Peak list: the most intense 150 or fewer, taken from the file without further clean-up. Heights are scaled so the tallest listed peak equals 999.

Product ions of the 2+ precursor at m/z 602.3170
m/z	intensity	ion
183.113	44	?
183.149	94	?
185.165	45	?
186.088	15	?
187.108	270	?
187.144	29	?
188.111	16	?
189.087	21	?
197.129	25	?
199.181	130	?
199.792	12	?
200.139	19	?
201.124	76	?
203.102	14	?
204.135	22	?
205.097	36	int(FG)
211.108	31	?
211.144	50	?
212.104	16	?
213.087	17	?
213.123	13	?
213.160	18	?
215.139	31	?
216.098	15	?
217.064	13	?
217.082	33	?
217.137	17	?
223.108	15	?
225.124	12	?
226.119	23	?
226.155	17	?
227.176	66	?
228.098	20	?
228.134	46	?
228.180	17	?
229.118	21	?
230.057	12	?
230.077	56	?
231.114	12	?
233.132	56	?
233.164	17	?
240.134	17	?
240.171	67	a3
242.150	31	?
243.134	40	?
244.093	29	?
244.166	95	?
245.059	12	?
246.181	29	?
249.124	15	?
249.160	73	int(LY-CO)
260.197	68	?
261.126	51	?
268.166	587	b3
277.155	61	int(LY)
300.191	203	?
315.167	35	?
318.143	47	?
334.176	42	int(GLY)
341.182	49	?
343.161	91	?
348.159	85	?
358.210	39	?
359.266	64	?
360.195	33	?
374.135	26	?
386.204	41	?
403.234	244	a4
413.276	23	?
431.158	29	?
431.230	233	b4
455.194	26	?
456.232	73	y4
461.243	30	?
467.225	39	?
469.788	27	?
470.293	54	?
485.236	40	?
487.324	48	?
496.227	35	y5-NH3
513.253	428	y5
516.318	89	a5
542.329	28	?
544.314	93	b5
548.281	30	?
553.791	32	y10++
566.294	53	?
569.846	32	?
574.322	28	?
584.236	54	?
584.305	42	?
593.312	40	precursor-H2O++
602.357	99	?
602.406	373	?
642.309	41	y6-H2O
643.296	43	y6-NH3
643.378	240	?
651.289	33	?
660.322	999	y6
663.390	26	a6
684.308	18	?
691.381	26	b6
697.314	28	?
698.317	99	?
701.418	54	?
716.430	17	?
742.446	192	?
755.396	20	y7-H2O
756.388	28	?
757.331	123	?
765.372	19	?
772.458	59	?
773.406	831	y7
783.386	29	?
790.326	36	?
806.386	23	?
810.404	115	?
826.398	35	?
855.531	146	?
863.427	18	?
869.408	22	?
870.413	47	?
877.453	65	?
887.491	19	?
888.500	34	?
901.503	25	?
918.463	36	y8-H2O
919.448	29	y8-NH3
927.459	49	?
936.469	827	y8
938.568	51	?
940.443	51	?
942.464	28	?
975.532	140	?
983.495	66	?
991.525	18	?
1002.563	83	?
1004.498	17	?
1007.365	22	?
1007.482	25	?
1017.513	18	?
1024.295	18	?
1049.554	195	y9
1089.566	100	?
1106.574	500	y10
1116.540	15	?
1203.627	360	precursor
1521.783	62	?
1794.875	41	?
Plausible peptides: {"PGLYLFGGHSR": "confident"}
Mods: none
Mass error: -0.2 ppm
Matched intensity: 50%
Source protein: DNA-directed RNA polymerase I subunit RPA135 (RPA135, P22138)
Specificity: one end was not made by the enzyme

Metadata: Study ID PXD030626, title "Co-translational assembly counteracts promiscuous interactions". Organism: Saccharomyces cerevisiae. Strep-Tactin affinity pull-down eluates reduced (TCEP), alkylated (IAA), S-trap tryptic digestion, OASIS desalting; nano-LC C18 (50 cm) 90 min gradient, data-dependent HCD on Orbitrap Fusion Lumos. The sample: material: affinity pull-down eluate. Digest: trypsin. These spectra were measured on Orbitrap Fusion Lumos. Fragment m/z values are singly charged equivalents where a charge could be assigned, and as recorded otherwise.